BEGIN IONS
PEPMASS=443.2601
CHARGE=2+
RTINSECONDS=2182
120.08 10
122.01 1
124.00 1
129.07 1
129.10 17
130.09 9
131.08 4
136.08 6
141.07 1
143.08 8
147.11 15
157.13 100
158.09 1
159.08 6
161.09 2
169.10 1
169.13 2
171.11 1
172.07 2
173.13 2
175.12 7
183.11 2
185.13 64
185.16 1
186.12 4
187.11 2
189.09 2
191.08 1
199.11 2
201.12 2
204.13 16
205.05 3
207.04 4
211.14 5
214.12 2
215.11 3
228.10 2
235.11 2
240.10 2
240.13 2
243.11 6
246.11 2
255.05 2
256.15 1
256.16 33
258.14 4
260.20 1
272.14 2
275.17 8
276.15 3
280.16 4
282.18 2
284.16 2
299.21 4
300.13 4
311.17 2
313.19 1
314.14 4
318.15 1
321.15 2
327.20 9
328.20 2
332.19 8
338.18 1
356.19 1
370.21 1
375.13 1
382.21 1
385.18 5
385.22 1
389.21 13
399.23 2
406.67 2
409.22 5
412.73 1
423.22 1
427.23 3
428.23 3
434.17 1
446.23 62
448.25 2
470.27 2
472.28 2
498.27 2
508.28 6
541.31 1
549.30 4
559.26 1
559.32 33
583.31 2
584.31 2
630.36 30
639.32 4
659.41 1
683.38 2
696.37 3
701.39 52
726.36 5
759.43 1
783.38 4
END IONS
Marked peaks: int. GA at 129.07, y1-H2O+ at 129.10, y1-NH3+ at 130.09, int. AA at 143.08, y1+ at 147.11, a2+ at 157.13, int. IG at 171.11, int. GGG at 172.07, b2+ at 185.13, y2-H2O+ at 186.12, y2-NH3+ at 187.11, y2+ at 204.13, int. GGGA at 243.11, b3+ at 256.16, y3-NH3+ at 258.14, y3+ at 275.17, y7++ at 280.16, a4+ at 299.21, int. AAIG at 313.19, b4+ at 327.20, y4+ at 332.19, y5+ at 389.21, y6+ at 446.23, y7+ at 559.32, y8+ at 630.36, y9+ at 701.39
Suggested sequence: ALAAIGGGAGK
Assignment confidence: 99%
Chemical formula: C38H68N12O12; Theoretical neutral mass: 884.5080 Da; Mass error: -2.6 ppm; Share of listed intensity explained: 73%; Bond coverage: 9 of 10; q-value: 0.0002; Measured neutral mass: 884.506 Da; Peptide ends: one end was not made by the enzyme; Stretches of unproven order: A1-L2

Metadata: Sample from Marchantia polymorpha. The protease here was trypsin. Spectra from Orbitrap Exploris 480, fragmentation method HCD.